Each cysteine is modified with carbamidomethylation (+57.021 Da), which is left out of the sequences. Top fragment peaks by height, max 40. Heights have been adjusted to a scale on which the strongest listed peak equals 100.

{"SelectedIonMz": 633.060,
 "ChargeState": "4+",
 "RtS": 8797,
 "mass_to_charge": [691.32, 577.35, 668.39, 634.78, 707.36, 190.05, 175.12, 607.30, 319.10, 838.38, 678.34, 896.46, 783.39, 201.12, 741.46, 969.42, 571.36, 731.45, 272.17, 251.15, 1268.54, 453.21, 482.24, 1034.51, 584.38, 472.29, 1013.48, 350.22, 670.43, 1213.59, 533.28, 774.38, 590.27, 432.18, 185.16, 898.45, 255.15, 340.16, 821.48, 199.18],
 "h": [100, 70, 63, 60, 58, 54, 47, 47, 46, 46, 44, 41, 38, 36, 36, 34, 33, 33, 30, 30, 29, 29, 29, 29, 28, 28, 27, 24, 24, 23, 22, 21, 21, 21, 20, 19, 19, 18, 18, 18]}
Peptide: LMHAPQVADAILGNQMFTHYDR at M+1
Reliability: 90%
Modified residues: none | Chemical formula: C111H170N32O32S2 | Theoretical neutral mass: 2527.2100 Da | Explained intensity: 37% | Bonds covered: 10 of 21 | Source protein: Clathrin heavy chain 1 (CLTC, Q00610) | Species: Homo sapiens | Measured neutral mass: 2528.211 Da (M+1 peak)
Labelled peaks:
| m/z | ion |
|---|---|
| 175.12 | y1 |
| 453.21 | y3 |
| 590.27 | y4 |
| 691.32 | y5 |
| 838.38 | y6 |
| 969.42 | y7 |
| 1268.54 | y10 |
| 634.78 | y10++ |
| 783.39 | y13++ |
| 678.34 | b6 |
| 482.24 | b9++ |
| 1034.51 | b10 |
| 774.38 | y13-H2O++ |

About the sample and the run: The sample was sourced from Homo sapiens. Experimental condition: material: cultured cells; medium: RPMI 1640 with 10% fetal calf serum. Fragmentation: HCD.